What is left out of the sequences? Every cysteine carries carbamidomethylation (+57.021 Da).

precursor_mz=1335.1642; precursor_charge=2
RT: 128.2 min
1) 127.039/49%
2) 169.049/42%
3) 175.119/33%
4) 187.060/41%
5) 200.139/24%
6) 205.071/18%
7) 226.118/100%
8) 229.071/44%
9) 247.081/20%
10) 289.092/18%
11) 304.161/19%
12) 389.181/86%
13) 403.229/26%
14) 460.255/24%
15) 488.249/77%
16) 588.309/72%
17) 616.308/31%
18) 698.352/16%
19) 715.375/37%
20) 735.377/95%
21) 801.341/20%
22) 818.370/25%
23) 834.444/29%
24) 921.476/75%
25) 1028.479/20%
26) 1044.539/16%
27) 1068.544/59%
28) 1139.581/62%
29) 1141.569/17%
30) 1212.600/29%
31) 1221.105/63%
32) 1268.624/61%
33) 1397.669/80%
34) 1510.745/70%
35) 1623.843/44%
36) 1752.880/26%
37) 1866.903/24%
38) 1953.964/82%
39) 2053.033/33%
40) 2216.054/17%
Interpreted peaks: 175.119: y1+; 200.139: a2+; 226.118: internal PQ; 304.161: y2+; 389.181: internal PQY; 403.229: y3+; 488.249: internal PQYV; 588.309: y5+; 616.308: b5+; 698.352: b6-NH3+; 715.375: b6+; 735.377: y6+; 834.444: y7+; 921.476: y8+; 1068.544: y9+; 1139.581: y10+; 1221.105: y21++; 1268.624: y11+; 1397.669: y12+; 1510.745: y13+; 1623.843: y14+; 1752.880: y15+; 1866.903: y16+; 1953.964: y17+; 2053.033: y18+
Assignment: NLPQYVSNELLEEAFSVFGQVER selected as M+1, strong, 90%
Theoretical neutral mass: 2667.3180 Da
Share of listed intensity explained: 77%
Source protein: Non-POU domain-containing octamer-binding protein (NONO, Q15233)
Residues: 154-176
Measured neutral mass: 2668.314 Da (M+1 peak)
Order not shown by the fragments: N1-L2, P3-Y5, G19-Q20

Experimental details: The sample was obtained from Homo sapiens. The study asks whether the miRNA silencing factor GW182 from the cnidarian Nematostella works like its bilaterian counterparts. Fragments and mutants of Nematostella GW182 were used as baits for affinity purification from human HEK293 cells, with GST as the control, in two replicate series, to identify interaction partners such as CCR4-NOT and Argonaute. The sample: strain: HEK293; material: cells; method: affinity purification LC-MS/MS, Q Exactive. Proteolysis: trypsin. Fragmented using HCD.